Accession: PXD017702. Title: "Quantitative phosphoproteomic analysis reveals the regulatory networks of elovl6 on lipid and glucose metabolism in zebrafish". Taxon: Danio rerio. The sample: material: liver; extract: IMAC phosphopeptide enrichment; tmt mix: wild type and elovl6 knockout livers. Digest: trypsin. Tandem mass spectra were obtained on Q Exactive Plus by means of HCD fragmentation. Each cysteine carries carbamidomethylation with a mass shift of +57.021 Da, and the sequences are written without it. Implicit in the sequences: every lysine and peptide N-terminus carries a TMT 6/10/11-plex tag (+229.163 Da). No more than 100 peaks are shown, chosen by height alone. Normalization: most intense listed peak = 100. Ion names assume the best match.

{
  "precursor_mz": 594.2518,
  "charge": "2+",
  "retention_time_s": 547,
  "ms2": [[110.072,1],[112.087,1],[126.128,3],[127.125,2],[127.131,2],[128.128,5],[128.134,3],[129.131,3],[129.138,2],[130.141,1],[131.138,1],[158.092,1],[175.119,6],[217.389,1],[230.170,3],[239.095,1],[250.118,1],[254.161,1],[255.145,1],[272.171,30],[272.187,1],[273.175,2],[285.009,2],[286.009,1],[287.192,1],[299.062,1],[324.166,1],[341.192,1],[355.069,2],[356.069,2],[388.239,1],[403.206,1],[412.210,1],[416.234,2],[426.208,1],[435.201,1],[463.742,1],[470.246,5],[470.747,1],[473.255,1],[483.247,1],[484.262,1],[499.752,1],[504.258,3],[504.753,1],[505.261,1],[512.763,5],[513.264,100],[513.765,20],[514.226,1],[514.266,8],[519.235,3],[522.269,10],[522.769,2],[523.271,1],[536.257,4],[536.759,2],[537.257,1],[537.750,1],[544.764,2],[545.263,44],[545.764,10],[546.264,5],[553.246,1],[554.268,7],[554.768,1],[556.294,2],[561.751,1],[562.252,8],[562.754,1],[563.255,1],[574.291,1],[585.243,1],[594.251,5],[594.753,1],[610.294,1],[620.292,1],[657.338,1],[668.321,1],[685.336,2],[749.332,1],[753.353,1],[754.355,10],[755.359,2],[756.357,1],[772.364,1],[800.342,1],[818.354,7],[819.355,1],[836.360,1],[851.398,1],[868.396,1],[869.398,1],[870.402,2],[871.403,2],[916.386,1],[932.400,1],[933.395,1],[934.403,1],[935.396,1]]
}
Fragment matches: 175.119 (y1+ +R), 272.171 (y2+ +P), 287.192 (b1+ +G), 416.234 (b2+ +E), 473.255 (b3+ +G), 620.292 (b4+ +M(ox)), 749.332 (b5+ +E), 158.092 (y1-NH3+), 254.161 (y2-H2O+), 255.145 (y2-NH3+), 341.192 (y3-H3PO4+), 556.294 (b4-CH4SO+), 685.336 (b5-CH4SO+), 818.354 (b6-H3PO4+), 388.239 (a2+), 545.263 (parent-H3PO4++), 562.252 (parent-CH4SO++), 585.243 (parent-H2O++), 594.251 (parent++), 112.087 (R-NH3 immonium), 230.170 (intact tag), 126.128 (tag reporter), 127.125 (tag reporter), 127.131 (tag reporter), 128.128 (tag reporter), 128.134 (tag reporter), 129.131 (tag reporter), 129.138 (tag reporter), 130.141 (tag reporter), 131.138 (tag reporter), 273.175 (y2+ isotope), 545.764 (parent-H3PO4++ isotope), 546.264 (parent-H3PO4++ 2nd isotope), 562.754 (parent-CH4SO++ isotope), 563.255 (parent-CH4SO++ 2nd isotope), 594.753 (parent++ isotope), 819.355 (b6-H3PO4+ isotope)
Putative peptide: GEGM(ox)ES(ph)PR (almost certain, 99%)
Molecular formula: C41[13C]4H76N12[15N]O20PS
Error: -0.2 ppm
Intensity explained: 41%
Bond coverage: 7 of 7
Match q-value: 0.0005
Protein: Pleckstrin homology domain-containing family A member 6 isoform X1 (plekha6, A0AC58GSS8)
Residues the ladder does not order: none